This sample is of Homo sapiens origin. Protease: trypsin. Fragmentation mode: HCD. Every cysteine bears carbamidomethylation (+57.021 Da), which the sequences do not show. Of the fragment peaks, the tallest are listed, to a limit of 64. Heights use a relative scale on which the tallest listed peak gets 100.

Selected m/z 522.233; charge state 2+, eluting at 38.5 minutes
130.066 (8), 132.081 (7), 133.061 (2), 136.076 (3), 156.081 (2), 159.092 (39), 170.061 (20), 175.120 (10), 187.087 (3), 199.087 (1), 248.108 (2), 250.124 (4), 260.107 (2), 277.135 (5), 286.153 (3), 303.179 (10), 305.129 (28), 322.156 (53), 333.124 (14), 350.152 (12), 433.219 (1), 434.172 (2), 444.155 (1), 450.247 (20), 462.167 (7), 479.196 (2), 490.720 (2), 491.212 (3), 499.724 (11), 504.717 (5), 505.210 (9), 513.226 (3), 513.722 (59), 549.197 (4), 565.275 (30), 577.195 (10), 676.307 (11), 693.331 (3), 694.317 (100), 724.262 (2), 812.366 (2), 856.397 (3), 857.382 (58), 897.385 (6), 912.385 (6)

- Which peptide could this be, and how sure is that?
  WYEN[Deamidated]FQR (0.99)

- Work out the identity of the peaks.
  694.317 (y5), 513.722 (prec-NH3++), 857.382 (y6), 322.156 (a2), 159.092 (imm W), 565.275 (y4), 450.247 (y3), 350.152 (b2), 676.307 (y5-H2O), 175.120 (y1), 577.195 (b4-NH3), 303.179 (y2), 286.153 (y2-NH3), 513.226 (prec-H2O++), 136.076 (imm Y), 479.196 (b3), 724.262 (b5-NH3), 433.219 (y3-NH3)

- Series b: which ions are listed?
  b2 and b3.

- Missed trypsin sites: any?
  Count: 0.